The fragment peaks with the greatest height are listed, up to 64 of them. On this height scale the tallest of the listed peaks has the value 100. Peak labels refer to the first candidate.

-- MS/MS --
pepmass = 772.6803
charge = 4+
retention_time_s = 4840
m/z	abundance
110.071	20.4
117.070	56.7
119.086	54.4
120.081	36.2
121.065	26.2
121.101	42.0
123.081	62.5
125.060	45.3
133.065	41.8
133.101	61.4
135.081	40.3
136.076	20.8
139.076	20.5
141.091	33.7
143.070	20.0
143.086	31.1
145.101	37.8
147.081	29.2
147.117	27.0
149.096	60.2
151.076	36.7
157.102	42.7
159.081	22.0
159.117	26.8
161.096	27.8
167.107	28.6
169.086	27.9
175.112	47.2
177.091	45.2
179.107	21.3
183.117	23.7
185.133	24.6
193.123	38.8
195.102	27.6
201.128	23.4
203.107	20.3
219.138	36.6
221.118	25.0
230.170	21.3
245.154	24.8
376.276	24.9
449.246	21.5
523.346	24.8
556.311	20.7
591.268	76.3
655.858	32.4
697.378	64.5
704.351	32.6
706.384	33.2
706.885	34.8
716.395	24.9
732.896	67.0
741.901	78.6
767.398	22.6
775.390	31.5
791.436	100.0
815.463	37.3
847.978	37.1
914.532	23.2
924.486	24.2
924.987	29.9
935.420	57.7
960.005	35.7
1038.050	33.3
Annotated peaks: 924.486 -> y17++ | 960.005 -> y18++ +A | 1038.050 -> y20++ +GV | 791.436 -> y23+++ +VVV | 716.395 -> b5 | 815.463 -> b6 +V | 914.532 -> b7 +V | 120.081 -> imm(F) | 230.170 -> intact tag | 924.987 -> y17++ isotope
Sequence: [TMT6plex]-GWGVSVVVGVAASGEEISTRPFQLVTGR - 0.60; alternatively something else - 0.40
Probably co-isolated: [TMT6plex]-IVGC[Carbamidomethyl]THITAQTAVLIETLC[Carbamidomethyl]ALGAQC[Carbamidomethyl]R, charge 4, m/z 772.16; its peaks: 591.268 -> y5 | 704.351 -> y6 | 775.390 -> y7 | 935.420 -> y8

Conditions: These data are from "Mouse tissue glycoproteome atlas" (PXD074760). Species sampled: Mus musculus. Recorded for this sample: strain: C57BL/6N; material: small intestine; extract: glycopeptide enriched (ZIC-HILIC); sex: 5 male and 5 female mice plus pooled reference in one TMT set. The enzyme used for digestion was trypsin. Run on Orbitrap Exploris 240, fragmented with HCD.